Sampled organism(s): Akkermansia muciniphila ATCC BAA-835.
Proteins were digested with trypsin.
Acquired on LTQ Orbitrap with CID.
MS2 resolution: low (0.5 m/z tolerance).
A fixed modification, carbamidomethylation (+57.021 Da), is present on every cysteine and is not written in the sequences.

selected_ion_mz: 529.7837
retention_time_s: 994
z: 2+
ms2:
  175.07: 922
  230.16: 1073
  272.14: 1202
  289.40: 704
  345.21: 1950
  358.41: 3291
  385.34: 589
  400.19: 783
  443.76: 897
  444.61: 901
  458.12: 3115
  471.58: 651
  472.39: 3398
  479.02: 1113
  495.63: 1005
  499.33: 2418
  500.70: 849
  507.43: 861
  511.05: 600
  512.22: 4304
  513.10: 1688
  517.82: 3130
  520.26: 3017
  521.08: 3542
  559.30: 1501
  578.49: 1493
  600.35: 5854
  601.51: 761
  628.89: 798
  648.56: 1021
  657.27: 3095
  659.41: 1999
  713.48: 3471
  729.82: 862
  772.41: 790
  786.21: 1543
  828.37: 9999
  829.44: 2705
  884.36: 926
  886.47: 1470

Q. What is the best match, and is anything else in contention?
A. TANIEQLNR
Match confidence: confident
Alternatives: -

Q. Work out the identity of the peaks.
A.
ion	m/z
y1	175.07
y2-NH3	272.14
y2	289.40
y3-NH3	385.34
b4	400.19
y7++	443.76
b5-H2O	511.05
parent-H2O++	521.08
b6	657.27
y5	659.41
y6	772.41
b8	884.36
y7	886.47

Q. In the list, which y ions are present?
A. y1, y2, y5, y6 and y7.

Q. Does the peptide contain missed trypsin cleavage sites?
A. Count: 0.

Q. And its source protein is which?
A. Acriflavin resistance protein (Amuc_1059, B2UR00), residues 236 to 244.